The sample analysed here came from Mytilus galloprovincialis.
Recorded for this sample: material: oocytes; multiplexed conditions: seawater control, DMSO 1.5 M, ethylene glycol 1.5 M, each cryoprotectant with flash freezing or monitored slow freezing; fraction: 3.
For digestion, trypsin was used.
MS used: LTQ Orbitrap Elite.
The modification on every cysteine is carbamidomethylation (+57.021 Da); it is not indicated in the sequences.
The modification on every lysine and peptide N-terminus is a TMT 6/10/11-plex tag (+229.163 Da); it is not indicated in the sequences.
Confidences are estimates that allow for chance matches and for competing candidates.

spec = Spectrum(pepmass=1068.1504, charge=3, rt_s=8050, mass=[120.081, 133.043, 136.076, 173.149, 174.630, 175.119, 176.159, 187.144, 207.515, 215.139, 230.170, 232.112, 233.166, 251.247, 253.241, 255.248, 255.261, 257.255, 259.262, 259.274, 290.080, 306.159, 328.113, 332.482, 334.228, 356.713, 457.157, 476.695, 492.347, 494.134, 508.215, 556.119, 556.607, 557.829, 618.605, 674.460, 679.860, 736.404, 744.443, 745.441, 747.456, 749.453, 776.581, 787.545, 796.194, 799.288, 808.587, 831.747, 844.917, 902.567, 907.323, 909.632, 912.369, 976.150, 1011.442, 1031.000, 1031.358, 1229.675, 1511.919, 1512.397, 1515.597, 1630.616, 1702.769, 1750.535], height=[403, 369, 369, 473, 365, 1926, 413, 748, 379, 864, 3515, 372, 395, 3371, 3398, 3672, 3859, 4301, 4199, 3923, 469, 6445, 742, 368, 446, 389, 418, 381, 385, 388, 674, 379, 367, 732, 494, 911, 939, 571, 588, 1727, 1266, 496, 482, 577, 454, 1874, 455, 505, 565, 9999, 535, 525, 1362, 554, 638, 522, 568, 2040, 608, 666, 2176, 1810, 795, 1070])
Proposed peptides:
1. SKLDPDDEVDDSGAECVICMSDMR [near certain, 99%]
Explained intensity: 44%
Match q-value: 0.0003
Source protein: RING-type E3 ubiquitin transferase (MGAL_10B059328, A0A8B6DZG3)
Protein's organism: Mytilus galloprovincialis
Measured neutral mass: 3201.429 Da
Order not shown by the fragments: S1-K2, P5-D6, V9-D10, S12-C16, C19-M20, S21-D22
Peak annotations:
| m/z | ion |
|---|---|
| 175.12 | y1 +R |
| 306.16 | y2 +M |
| 508.22 | y4 +SD |
| 799.29 | y6 +CM |
| 912.37 | y7 +I |
| 1011.44 | y8 +V |
| 1515.60 | y13 |
| 1630.62 | y14 +D |
| 674.46 | b2 +SK |
| 787.55 | b3 +L |
| 902.57 | b4 +D |
| 557.83 | b6^2 +PD |
| 1229.68 | b7 +D |
| 679.86 | b8^2 +E |
| 328.11 | internal DPD |
| 457.16 | internal PDDE |
| 494.13 | internal CMSD |
| 133.04 | immonium C(cam) |
| 230.17 | cleaved tag |